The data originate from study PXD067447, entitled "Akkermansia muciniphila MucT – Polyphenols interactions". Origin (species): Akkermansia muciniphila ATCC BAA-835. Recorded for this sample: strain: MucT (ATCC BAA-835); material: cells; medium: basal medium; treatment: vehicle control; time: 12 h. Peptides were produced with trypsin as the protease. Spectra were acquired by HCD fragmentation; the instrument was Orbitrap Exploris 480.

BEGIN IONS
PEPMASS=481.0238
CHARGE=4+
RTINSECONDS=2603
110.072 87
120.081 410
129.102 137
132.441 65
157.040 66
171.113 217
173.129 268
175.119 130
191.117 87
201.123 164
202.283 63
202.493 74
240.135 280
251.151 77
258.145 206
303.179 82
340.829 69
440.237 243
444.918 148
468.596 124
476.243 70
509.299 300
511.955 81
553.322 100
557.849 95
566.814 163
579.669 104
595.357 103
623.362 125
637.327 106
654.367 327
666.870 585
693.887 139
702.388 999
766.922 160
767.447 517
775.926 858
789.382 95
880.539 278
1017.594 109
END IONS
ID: IGSLFASLDHLITLHQR
Match confidence: 99%
Mass error: +4.1 ppm
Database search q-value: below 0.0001
Organism: Akkermansia muciniphila
Precursor neutral mass: 1920.066 Da
Order taken from the database: I1-G2
Ions assigned:
702.388	y12^2+
775.926	y13^2+
666.870	y11^2+
767.447	y6
120.081	imm(F)
654.367	y5
509.299	y8^2+
240.135	b3-H2O
880.539	y7
173.129	internal SL-CO
440.237	y3
171.113	b2
258.145	b3
201.123	internal SL
566.814	y9^2+
766.922	y13-H2O^2+
444.918	y11^3+
693.887	y12-NH3^2+
175.119	y1
623.362	y10^2+
468.596	y12^3+
1017.594	y8
553.322	y4
110.072	imm(H)
303.179	y2
251.151	internal HL